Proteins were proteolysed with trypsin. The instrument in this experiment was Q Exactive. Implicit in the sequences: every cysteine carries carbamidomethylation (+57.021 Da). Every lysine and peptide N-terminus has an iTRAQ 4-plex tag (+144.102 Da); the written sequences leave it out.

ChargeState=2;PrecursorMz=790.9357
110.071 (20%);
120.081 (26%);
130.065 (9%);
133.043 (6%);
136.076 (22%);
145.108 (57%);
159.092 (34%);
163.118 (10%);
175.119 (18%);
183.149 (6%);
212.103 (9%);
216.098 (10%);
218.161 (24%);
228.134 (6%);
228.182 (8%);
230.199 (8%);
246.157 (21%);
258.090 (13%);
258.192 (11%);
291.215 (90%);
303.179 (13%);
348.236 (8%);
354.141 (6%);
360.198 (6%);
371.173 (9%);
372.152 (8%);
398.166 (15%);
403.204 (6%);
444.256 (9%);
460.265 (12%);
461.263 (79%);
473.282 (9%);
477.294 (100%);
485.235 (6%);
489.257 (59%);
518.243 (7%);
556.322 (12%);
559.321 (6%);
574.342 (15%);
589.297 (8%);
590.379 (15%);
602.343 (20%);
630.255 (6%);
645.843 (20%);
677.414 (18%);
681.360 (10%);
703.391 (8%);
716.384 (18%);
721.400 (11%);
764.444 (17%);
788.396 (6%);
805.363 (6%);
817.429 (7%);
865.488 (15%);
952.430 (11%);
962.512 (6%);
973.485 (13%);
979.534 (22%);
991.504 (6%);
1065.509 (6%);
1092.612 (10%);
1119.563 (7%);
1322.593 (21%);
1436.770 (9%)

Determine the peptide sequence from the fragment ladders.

Precursor neutral mass is 1579.857 Da (m/z 790.9357, charge state 2+).

y ladder (C-terminus first), start = water + proton (19.018):
y1 291.215: +272.197 = K(+144.10)
y2 477.294: +186.079 = W
y3 590.379: +113.085 = L/I
y4 677.414: +87.035 = S
y5 764.444: +87.030 = S
y6 865.488: +101.044 = T
y7 979.534: +114.046 = N
y8 1092.612: +113.078 = L/I
Remainder from the last y ion to MH+: 488.25 = residues not identified by this step

b ladder (N-terminus first), start = proton (1.007):
b1 246.157: +245.150 = T with the terminal +144.10
b2 303.179: +57.022 = G
b3 489.257: +186.078 = W
b4 602.343: +113.086 = L/I
b5 716.384: +114.041 = N
b6 817.429: +101.045 = T
b8 991.504: +174.075 = possibly S + S
Subtracting water and the last b ion from MH+: 571.35 = residues not identified by this step

The peptide comes out as TGWINTSSIWK, calculated mass 1579.860 Da. Note that the steps do not separate L from I.

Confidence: 99%
Peak annotations:
477.294 y2
291.215 y1
461.263 a3
489.257 b3
145.108 whole tag
159.092 W immonium
218.161 a1
979.534 y7
246.157 b1
602.343 b4
716.384 b5
677.414 y4
764.444 y5
590.379 y3
865.488 y6
303.179 b2
973.485 b8-18
460.265 y2-17
1092.612 y8
216.098 internal NT
817.429 b6
962.512 y7-17
991.504 b8
228.134 internal IN